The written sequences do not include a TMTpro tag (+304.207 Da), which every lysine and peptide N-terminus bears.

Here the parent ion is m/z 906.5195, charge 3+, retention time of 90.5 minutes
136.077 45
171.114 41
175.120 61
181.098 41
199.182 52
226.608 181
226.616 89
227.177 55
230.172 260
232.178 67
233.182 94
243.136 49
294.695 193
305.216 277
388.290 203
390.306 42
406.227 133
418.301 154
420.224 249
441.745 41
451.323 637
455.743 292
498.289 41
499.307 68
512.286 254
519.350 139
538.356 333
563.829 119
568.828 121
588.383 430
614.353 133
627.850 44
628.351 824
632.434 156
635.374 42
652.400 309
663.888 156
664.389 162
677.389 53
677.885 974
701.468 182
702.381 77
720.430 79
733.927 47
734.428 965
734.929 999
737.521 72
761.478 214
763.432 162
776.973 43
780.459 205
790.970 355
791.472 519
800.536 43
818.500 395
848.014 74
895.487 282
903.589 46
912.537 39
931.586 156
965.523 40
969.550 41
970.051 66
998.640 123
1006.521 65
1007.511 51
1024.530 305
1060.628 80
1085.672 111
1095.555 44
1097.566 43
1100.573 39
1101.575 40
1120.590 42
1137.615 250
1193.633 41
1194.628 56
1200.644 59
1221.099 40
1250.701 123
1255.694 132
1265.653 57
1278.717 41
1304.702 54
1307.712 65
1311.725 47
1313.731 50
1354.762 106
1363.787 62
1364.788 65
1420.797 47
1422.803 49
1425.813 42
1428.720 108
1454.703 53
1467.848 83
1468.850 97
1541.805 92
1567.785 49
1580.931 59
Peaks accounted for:
y1 +K: 451.323
y2 +S: 538.356
y3 +N: 652.400
y4 +Q: 780.459
y5 +D: 895.487
y6 +E: 1024.530
y7 +L: 1137.615
y8 +L: 1250.701
y9 +L: 1363.787
b1 +K: 737.521
b3^2 +ME: 499.307
b4^2 +E: 563.829
b5 +E: 1255.694
b5^2: 628.351
b6 +V: 1354.762
b6^2: 677.885
b7 +L: 1467.848
b7^2: 734.428
b8 +L: 1580.931
b8^2: 790.970
b11^2 +LED: 969.550
y3-17: 635.374
y4-17: 763.432
y6-18: 1006.521
y6-17: 1007.511
y7-17: 1120.590
internal LL-28: 199.182
internal LL: 227.177
internal LE: 243.136
tag ion: 305.216
b7^2 iso1: 734.929
b8^2 iso1: 791.472
b11^2 iso1: 970.051
y9 iso1: 1364.788
b7 iso1: 1468.850
Interpretation: KMEEEVLLLEDQNSK [very high]
Calculated mass: 2716.5139 Da
Mass error: +8.4 ppm
Matched intensity: 57%
Species: Mus musculus
Measured neutral mass: 2716.537 Da

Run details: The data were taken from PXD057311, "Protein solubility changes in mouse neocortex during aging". The sample was taken from Mus musculus. The sample: run type: fraction series; material: neocortex; fraction: basic pH fraction 64. Enzymatic digestion was performed using trypsin. Fragmentation: HCD; instrument: Orbitrap Exploris 480.